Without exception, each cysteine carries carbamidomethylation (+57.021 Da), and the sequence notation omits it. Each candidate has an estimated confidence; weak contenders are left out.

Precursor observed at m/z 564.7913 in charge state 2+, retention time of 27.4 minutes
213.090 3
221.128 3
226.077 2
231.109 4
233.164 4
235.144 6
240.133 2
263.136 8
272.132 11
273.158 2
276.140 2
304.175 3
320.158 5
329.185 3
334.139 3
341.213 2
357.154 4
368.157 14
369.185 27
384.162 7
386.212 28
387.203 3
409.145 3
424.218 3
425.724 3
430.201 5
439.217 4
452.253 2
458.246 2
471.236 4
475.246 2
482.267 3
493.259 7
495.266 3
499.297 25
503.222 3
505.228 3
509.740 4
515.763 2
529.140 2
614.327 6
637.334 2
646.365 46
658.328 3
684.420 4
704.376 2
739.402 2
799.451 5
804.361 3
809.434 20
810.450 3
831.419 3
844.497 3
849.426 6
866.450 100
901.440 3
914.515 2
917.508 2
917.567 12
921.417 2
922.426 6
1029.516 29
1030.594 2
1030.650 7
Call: VYGYFLPNR
Certainty: confident
Other possibilities: none close
Formula: C55H77N13O13 | Theoretical neutral mass: 1127.5764 Da | Intensity explained: 65% | Protein's organism: Mus musculus
Peak assignments: a2 235.144, b2 263.136, y2-NH3 272.132, b3 320.158, internal GYF 368.157, y3-NH3 369.185, y3 386.212, y4-NH3 482.267, y4 499.297, y5 646.365, y6 809.434, y7-NH3 849.426, y7 866.450, y8 1029.516

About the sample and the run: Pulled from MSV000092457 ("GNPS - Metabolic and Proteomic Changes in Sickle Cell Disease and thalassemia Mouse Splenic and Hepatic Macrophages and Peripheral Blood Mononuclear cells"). The sample comes from Mus musculus. Sample details: material: spleen macrophages; health: beta-thalassemia; genotype: Hbbth3/+ (heterozygous beta1/beta2 globin deletion). Digested with trypsin. Acquired on timsTOF Pro 2.